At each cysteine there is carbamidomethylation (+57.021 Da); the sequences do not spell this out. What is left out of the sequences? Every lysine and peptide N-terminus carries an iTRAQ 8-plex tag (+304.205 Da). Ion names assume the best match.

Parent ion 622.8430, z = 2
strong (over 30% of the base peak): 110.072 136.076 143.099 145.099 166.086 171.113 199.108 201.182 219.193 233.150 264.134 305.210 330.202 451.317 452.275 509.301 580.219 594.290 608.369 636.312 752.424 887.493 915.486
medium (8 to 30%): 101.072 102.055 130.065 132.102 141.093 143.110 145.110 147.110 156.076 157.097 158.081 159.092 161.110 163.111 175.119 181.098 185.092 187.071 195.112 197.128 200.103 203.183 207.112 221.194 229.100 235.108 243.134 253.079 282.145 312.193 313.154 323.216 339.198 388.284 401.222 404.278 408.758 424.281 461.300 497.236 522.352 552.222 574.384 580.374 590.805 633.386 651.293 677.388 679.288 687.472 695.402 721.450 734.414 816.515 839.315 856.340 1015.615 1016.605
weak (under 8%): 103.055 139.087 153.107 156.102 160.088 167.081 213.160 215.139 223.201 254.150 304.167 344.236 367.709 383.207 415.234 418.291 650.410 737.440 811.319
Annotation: y1 (132.10); immonium Y (136.08); y2-H2O (215.14); y2 (233.15); intact tag (305.21); y3-H2O (312.19); y3 (330.20); a1 (424.28); b1 (452.28); b2 (509.30); a3 (580.37); b3 (608.37); b4-H2O (677.39); b4 (695.40); b5-H2O (734.41); b5 (752.42); a6 (887.49); b6 (915.49)
Top hit: FGVSGYPTL, probability 0.99
Mods: only the fixed ones
Chemical formula: C52[13C]7H89N12[15N]O16
Calculated monoisotopic mass: 1243.6755 Da
Mass error: -3.3 ppm
Share of listed intensity explained: 29%
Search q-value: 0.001
From protein: Protein disulfide-isomerase (C7M84_004883, A0A423TJ95)
Location: 90-98
Taxon: Penaeus vannamei
Precursor neutral mass: 1243.671 Da
Specificity: one end was not made by the enzyme
Order not shown by the fragments: none

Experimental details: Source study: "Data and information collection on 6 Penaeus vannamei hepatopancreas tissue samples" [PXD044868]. The material is from Penaeus vannamei. Recorded for this sample: material: hepatopancreas; treatment: white spot syndrome virus infection; time: 12 h post infection. Digest: trypsin. Spectra from Q Exactive HF.